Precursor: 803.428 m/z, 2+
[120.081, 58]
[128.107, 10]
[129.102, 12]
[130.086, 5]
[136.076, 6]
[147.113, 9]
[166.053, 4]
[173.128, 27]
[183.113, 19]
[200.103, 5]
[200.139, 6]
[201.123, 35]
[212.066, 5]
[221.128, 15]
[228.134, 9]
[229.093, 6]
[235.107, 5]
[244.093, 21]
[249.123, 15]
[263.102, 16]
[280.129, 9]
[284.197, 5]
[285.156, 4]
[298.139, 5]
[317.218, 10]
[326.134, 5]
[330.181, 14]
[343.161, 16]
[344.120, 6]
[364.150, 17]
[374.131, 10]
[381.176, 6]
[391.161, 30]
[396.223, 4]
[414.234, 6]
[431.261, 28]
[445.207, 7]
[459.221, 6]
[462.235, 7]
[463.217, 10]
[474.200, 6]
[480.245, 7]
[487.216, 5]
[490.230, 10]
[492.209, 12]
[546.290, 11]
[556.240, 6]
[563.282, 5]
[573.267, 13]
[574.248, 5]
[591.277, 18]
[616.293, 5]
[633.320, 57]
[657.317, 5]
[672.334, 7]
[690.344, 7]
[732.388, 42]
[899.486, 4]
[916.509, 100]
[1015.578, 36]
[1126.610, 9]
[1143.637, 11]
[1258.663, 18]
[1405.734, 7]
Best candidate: VTFDQVLAVSDNGIK
How sure: 0.99
Modified residues: none | Chemical formula: C71H116N18O24 | Theoretical neutral mass: 1604.8410 Da | Bonds covered: 11 of 14 | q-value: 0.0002 | Protein match: Large ribosomal subunit protein bL21 (rplU, C7G7S9) | Protein's organism: Roseburia intestinalis | Observed mass: 1604.841 Da | Order taken from the database: V1-T2, L7-A8, G13-I14
Peaks accounted for:
* 147.11 = y1
* 317.22 = y3
* 431.26 = y4
* 546.29 = y5
* 633.32 = y6
* 732.39 = y7
* 916.51 = y9
* 1015.58 = y10
* 1143.64 = y11
* 1258.66 = y12
* 1405.73 = y13
* 201.12 = b2
* 463.22 = b4
* 591.28 = b5
* 690.34 = b6
* 129.10 = y1-18
* 130.09 = y1-17
* 414.23 = y4-17
* 616.29 = y6-17
* 899.49 = y9-17
* 1126.61 = y11-17
* 183.11 = b2-18
* 330.18 = b3-18
* 445.21 = b4-18
* 573.27 = b5-18
* 574.25 = b5-17
* 672.33 = b6-18
* 173.13 = a2
* 563.28 = a5
* 200.14 = QV-28 internal
* 221.13 = TF-28 internal
* 228.13 = QV internal
* 235.11 = FD-28 internal
* 244.09 = DQ internal
* 249.12 = TF internal
* 263.10 = FD internal
* 284.20 = VLA internal
* 285.16 = NGI internal
* 343.16 = DQV internal
* 364.15 = TFD internal
* 374.13 = SDNG internal
* 391.16 = FDQ internal
* 490.23 = FDQV internal
* 492.21 = TFDQ internal
* 120.08 = imm(F)

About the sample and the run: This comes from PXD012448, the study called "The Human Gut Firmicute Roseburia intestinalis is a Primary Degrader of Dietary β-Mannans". The sample under study is from Roseburia intestinalis L1-82. Sample details: strain: L1-82; genome: PRJNA30005; medium: YCFA with 0.5% acetylated galactoglucomannan; time: mid-exponential phase. The proteins were cleaved with trypsin. The mass spectrometer used was Q Exactive, with HCD as the fragmentation method.